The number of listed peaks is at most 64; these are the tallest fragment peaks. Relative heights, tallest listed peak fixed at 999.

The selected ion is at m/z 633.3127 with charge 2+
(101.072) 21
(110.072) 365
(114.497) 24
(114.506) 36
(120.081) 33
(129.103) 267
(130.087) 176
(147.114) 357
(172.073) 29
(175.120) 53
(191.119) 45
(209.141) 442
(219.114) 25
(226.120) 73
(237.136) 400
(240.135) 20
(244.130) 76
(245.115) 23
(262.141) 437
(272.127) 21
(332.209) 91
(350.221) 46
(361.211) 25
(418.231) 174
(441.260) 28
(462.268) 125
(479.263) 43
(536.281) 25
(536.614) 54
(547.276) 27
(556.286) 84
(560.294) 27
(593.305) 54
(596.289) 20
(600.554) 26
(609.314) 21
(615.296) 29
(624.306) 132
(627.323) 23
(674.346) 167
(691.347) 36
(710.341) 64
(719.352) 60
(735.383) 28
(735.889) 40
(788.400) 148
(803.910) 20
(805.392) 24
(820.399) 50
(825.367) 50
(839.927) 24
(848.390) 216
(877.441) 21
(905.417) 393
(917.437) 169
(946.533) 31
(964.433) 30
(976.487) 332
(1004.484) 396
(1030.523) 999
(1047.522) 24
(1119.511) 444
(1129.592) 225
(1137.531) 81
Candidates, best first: {"GNIRDYEGVDK": "99%"}
PTMs: none | Elemental formula: C53H84N16O20 | Calculated monoisotopic mass: 1264.6048 Da | Error: +4.8 ppm | Explained intensity: 48% | Bonds covered: 8 of 10 | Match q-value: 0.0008 | Protein: Iron-containing alcohol dehydrogenase (GFC01_00315, A0A6N7IMC2) | Protein positions: 119-129 | Observed mass: 1264.611 Da
Identified fragments: y1 (147.11), y2 (262.14), y3 (361.21), y4 (418.23), y5 (547.28), y6 (710.34), y7 (825.37), b2 (172.07), b4 (441.26), b5 (556.29), b6 (719.35), b7 (848.39), b8 (905.42), b9 (1004.48), b10 (1119.51), y1-H2O (129.10), y1-NH3 (130.09), y2-H2O (244.13), y2-NH3 (245.12), y10-NH3 2+ (596.29), a7 (820.40), a9 (976.49), precursor-H2O 2+ (624.31), internal GVD (272.13)

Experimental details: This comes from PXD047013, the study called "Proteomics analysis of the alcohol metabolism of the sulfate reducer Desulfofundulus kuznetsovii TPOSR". Source organism: Desulfofundulus sp. TPOSR. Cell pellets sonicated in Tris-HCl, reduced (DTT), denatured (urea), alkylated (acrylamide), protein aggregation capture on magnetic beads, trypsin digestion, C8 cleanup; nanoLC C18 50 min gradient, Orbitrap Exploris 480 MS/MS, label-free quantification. Conditions of this sample: strain: TPOSR (DSM 110707); genome: GCF_011393055.1; material: cells; treatment: methanol (20 mM) as electron donor; time: mid-exponential phase. Enzymatic digestion was performed using trypsin. Spectra from Orbitrap Exploris 480, fragmentation method HCD.